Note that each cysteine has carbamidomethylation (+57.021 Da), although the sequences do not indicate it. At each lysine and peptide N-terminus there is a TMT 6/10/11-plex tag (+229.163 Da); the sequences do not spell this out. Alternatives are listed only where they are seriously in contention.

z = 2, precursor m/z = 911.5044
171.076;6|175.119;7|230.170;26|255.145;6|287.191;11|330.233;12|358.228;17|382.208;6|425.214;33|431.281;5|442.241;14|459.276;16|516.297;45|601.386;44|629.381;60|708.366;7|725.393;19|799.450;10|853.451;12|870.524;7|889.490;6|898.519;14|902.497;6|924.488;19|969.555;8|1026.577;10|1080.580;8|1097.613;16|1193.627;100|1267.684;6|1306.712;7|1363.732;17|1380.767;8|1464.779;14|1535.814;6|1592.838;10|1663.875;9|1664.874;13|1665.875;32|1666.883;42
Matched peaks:
171.076	internal P[Oxidation]G
175.119	y1
230.170	tag ion
255.145	y2-NH3
287.191	b1
330.233	a2
358.228	b2
425.214	y4-NH3
431.281	a3
442.241	y4
459.276	b3
516.297	b4
601.386	a5
629.381	b5
708.366	y7-NH3
725.393	y7
799.450	b7
853.451	y9
870.524	a8
898.519	b8
902.497	prec-H2O++
924.488	y10
969.555	b9
1026.577	b10
1080.580	y12
1097.613	b11
1193.627	y13
1267.684	b13
1306.712	y14
1363.732	y15
1380.767	b14
1464.779	y16
1535.814	y17
Possible sequences:
- GATGLP[Oxidation]GVAGAP[Oxidation]GLP[Oxidation]GPR [moderate, 75%]
Precursor neutral mass: 1820.994 Da

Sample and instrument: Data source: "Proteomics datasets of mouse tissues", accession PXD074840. Sample species: Mus musculus. Conditions of this sample: strain: C57BL/6N; sex: male and female mixed in TMT set. Protein digestion was performed with trypsin. Spectra were acquired by HCD fragmentation; the instrument was Orbitrap Exploris 240.